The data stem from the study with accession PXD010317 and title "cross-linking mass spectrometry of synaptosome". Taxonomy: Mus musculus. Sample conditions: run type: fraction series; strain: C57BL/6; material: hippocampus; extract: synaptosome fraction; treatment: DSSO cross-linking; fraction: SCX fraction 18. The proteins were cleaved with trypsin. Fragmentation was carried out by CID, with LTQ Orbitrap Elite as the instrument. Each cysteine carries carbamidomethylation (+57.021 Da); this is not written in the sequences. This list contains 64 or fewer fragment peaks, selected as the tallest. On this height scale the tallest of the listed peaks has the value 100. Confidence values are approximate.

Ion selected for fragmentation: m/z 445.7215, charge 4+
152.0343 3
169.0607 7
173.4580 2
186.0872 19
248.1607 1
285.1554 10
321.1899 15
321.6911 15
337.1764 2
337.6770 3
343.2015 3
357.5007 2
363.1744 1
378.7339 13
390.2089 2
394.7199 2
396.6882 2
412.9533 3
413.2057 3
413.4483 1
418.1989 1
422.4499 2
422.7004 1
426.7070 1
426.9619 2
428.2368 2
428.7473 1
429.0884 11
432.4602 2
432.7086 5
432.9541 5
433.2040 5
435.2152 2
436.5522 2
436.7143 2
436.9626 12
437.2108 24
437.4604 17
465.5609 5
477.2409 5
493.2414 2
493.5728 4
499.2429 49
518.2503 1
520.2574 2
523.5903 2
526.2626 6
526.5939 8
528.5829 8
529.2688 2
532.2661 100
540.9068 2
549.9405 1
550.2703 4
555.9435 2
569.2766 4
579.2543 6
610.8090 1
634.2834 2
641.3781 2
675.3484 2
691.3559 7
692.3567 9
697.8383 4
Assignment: QGSISSTWNQTGTVTGR (0.60)
Measured neutral mass: 1778.857 Da
Assigned peaks: 169.0607 -> b2-NH3, 186.0872 -> b2, 337.6770 -> y7-NH3++, 610.8090 -> y11++, 697.8383 -> y13++